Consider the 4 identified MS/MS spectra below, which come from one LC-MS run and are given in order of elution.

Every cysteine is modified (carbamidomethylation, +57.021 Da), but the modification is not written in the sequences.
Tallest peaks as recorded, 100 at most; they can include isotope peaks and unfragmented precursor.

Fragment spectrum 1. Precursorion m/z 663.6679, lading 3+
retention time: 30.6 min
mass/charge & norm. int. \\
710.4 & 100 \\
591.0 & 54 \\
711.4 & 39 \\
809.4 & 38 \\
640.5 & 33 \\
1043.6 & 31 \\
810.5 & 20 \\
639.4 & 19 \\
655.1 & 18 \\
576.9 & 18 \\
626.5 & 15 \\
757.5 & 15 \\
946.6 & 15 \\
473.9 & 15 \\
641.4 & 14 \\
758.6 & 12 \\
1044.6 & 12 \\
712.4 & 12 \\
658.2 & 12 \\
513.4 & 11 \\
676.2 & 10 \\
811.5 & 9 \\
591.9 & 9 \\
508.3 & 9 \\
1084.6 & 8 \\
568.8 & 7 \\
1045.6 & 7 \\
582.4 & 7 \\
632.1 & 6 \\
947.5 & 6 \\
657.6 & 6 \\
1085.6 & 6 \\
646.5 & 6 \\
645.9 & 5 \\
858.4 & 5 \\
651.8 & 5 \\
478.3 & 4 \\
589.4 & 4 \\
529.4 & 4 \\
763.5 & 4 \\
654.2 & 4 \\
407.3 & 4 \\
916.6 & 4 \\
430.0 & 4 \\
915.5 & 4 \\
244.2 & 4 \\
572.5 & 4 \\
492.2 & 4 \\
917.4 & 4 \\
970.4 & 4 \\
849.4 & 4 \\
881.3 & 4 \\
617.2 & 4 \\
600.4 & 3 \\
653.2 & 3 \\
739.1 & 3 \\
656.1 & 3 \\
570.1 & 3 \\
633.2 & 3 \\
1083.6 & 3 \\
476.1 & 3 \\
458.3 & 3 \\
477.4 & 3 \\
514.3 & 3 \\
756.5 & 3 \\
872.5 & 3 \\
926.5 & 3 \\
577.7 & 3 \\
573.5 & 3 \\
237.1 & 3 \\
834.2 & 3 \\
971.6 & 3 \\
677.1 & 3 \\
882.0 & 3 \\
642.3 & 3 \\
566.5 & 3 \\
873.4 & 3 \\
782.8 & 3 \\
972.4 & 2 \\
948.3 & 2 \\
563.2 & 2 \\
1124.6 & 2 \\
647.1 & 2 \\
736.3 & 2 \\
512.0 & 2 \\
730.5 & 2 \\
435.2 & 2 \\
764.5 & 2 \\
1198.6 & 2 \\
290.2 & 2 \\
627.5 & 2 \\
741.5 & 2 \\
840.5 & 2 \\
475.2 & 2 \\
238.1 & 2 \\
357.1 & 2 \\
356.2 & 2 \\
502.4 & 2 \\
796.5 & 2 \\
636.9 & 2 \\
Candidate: RQVEIMTGQHVAMTTMR [0.99]
Peak labels: 407.3 y3, 458.3 b8^2+, 473.9 y8^2+, 508.3 y4, 513.4 b4 or b9-H2O^2+, 566.5 y10^2+, 591.0 b10^2+, 626.5 b5, 627.5 b5 13C, 639.4 y5, 640.5 b11^2+, 676.2 b12^2+, 710.4 y6, 711.4 y6 13C, 741.5 b13^2+, 757.5 b6, 809.4 y7, 810.5 y7 13C, 840.5 b7-H2O, 915.5 b8, 946.6 y8, 947.5 y8 13C, 1043.6 b9, 1044.6 b9 13C

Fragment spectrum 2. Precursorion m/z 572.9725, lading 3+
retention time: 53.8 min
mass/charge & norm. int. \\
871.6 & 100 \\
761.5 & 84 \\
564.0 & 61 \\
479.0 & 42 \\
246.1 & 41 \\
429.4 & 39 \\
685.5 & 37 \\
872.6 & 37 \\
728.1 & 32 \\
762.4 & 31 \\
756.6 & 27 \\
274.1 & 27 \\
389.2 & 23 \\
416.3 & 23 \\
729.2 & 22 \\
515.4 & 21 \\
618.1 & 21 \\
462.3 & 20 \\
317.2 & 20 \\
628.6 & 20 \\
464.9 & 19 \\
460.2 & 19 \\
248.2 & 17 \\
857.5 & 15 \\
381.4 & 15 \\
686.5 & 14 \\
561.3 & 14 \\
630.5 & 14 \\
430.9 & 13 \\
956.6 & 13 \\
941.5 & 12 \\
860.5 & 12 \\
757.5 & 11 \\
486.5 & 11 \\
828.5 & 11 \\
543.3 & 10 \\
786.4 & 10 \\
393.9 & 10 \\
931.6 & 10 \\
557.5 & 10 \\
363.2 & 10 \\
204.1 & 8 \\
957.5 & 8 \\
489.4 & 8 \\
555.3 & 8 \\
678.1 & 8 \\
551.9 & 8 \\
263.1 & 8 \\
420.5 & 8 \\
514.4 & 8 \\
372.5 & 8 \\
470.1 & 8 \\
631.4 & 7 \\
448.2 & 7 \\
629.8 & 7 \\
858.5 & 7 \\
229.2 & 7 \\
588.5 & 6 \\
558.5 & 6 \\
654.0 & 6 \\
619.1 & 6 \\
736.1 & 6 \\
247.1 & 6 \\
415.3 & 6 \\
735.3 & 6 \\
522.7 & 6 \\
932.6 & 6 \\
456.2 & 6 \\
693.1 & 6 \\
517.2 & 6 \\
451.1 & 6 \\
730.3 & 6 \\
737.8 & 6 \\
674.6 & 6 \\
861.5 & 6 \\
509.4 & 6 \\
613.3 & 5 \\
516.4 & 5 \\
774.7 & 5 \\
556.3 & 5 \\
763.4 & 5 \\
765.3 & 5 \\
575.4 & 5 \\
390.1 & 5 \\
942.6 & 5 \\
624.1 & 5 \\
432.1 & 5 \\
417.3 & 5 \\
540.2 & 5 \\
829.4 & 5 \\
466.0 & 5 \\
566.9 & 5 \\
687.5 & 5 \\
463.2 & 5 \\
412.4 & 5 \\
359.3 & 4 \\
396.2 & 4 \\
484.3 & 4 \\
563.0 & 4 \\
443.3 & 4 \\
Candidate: DM[Oxidation]GKLPQAVWIVDTK [0.99]
Peak labels: 248.2 y2, 263.1 b2, 363.2 y3, 381.4 y6^2+, 393.9 b7^2+, 429.4 b8^2+, 430.9 y7^2+, 448.2 b4, 462.3 y4, 463.2 y4 13C, 479.0 b9^2+, 543.3 b5-H2O, 561.3 b5, 575.4 y5, 628.6 b11^2+, 678.1 b12^2+, 728.1 y13^2+, 761.5 y6, 762.4 y6 13C, 786.4 b7, 857.5 b8, 858.5 b8 13C, 860.5 y7, 861.5 y7 13C, 931.6 y8, 932.6 y8 13C, 956.6 b9, 957.5 b9 13C

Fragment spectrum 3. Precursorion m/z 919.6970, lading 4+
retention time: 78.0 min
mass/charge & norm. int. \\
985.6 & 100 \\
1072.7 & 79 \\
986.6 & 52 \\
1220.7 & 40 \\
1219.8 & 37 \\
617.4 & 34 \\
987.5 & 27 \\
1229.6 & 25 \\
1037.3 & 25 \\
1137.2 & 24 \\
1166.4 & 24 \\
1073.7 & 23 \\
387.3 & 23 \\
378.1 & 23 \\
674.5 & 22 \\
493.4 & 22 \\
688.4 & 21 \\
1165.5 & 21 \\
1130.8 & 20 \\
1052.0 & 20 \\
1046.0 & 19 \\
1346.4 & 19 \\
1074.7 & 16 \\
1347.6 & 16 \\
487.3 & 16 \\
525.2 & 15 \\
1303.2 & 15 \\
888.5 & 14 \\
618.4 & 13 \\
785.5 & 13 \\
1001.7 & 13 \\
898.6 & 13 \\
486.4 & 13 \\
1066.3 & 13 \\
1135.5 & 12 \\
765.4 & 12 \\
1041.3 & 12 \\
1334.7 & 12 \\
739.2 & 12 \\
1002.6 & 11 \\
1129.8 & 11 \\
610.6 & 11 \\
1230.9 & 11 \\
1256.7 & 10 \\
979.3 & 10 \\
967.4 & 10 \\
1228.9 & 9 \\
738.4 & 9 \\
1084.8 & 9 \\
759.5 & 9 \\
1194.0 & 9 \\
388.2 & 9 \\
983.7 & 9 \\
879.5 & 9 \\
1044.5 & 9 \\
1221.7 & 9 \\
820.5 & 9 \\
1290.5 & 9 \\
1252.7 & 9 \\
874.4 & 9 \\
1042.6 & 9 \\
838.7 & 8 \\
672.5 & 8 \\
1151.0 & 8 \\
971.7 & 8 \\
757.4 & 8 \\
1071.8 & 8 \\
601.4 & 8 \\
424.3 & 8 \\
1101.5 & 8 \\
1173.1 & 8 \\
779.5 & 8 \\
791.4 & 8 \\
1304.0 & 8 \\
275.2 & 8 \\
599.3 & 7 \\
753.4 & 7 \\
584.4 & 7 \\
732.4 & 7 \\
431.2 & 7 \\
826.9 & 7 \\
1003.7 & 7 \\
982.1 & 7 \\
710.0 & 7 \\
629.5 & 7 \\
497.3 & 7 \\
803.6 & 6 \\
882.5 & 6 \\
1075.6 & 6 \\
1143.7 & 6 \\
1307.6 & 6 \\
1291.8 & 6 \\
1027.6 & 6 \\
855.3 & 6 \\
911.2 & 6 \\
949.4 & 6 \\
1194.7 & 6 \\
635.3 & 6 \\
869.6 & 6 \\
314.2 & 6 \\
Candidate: DDFFPQADMIAGHSVGEIAAGAGAGAFSPEAAMVLVR [0.90]
Peak labels: 378.1 b3, 387.3 y3, 486.4 y4, 493.4 y9^2+, 525.2 b4, 599.3 y5-H2O, 617.4 y5, 618.4 y5 13C, 674.5 y13^2+, 688.4 y6, 710.0 y14^2+, 732.4 b6-H2O, 738.4 y15^2+, 759.5 y7, 888.5 y8, 985.6 y9, 986.6 y9 13C, 1001.7 b19^2+, 1037.3 b20^2+, 1072.7 y10 or y23^2+, 1129.8 b23^2+, 1165.5 b24^2+, 1219.8 y11, 1290.5 y12 or b12-H2O, 1346.4 b28^2+

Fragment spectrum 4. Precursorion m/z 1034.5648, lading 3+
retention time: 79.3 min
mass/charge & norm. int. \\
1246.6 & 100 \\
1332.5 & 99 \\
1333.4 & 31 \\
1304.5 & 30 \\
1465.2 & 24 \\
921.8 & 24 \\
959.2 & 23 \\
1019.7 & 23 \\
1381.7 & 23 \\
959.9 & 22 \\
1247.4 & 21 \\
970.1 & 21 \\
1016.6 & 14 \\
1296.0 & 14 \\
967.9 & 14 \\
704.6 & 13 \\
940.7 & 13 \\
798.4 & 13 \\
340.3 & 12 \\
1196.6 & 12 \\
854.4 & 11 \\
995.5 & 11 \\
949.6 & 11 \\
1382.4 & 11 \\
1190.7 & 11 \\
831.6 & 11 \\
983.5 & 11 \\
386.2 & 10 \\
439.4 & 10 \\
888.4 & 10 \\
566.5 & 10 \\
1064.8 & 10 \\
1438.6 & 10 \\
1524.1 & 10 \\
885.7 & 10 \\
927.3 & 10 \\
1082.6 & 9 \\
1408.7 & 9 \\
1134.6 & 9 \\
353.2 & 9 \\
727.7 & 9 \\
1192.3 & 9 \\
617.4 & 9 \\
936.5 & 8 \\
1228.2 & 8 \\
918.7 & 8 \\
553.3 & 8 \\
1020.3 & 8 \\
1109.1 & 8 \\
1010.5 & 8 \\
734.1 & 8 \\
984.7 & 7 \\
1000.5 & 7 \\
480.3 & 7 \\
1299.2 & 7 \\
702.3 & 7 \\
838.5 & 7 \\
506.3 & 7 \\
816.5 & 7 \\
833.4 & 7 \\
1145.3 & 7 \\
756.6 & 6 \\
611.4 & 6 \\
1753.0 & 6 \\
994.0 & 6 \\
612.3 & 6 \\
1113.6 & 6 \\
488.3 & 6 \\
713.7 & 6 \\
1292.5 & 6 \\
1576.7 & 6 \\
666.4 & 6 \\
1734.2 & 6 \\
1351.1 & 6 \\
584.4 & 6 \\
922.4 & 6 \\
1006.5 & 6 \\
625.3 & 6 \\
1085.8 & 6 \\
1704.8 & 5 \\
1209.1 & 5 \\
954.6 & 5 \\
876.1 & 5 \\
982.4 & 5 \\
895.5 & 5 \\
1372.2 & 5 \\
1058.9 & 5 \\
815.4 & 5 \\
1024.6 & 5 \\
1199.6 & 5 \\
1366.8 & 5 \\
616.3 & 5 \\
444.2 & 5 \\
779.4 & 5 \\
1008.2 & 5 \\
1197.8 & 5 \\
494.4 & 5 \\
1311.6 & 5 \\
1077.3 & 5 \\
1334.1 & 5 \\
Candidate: LILVGDPDQLVSVEAGSVLADIVASHGELGK [0.90]
Peak labels: 340.3 b3, 439.4 b4, 611.4 b6, 798.4 y8, 838.5 b17-H2O^2+, 921.8 y28^3+, 959.2 y29^3+, 970.1 y20^2+, 1010.5 y10, 1019.7 y21^2+, 1064.8 b10, 1196.6 y12, 1197.8 y24^2+, 1246.6 y25^2+, 1332.5 y27^2+, 1381.7 y28^2+, 1408.7 y14, 1438.6 y29^2+, 1753.0 y18

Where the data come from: Species sampled: Cutibacterium granulosum DSM 20700. Proteins were cut into peptides with trypsin. MS instrument: Orbitrap Fusion Lumos | fragmentation: CID. Fragment tolerance: 0.5 m/z.